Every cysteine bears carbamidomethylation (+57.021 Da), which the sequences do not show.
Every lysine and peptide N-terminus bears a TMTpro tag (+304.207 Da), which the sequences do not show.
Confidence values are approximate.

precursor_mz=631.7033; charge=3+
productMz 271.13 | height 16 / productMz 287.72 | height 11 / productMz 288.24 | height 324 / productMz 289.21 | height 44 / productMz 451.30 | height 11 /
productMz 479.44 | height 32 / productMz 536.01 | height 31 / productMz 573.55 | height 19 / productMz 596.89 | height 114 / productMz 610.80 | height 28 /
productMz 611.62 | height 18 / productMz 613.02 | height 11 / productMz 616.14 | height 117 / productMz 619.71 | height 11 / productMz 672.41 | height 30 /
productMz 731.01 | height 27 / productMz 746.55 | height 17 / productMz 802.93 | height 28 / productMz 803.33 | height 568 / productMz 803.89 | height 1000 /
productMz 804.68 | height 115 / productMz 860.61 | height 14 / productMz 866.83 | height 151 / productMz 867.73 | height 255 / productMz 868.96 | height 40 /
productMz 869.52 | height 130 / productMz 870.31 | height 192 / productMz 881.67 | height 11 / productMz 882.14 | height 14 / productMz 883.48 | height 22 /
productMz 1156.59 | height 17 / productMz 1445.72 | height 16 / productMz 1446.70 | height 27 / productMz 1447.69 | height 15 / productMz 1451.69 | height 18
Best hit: KGYICIFDIR, secure
Chemical formula: C75[13C]14H143N17[15N]4O21S
Monoisotopic mass: 1892.0839 Da
Protein: DmX-like protein 2 (Dmxl2, Q8BPN8)
Location: 2917-2926
Taxon: Mus musculus
What each peak is: {"y2": 288.24, "b3++": 479.44, "b4++": 536.01, "b5++": 616.14, "b6++": 672.41, "b8++": 803.89, "y9": 1156.59}

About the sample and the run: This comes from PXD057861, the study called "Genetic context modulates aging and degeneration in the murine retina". Sample source (organism): Mus musculus. The sample: material: retina; mixed conditions: nine mouse strains at 4, 12 and 18 months, both sexes, plus pooled carrier channel. Cleavage enzyme: trypsin. Spectra were acquired by CID fragmentation; the instrument was Orbitrap Eclipse. Fragments were measured at unit resolution, so match them within 0.5 m/z.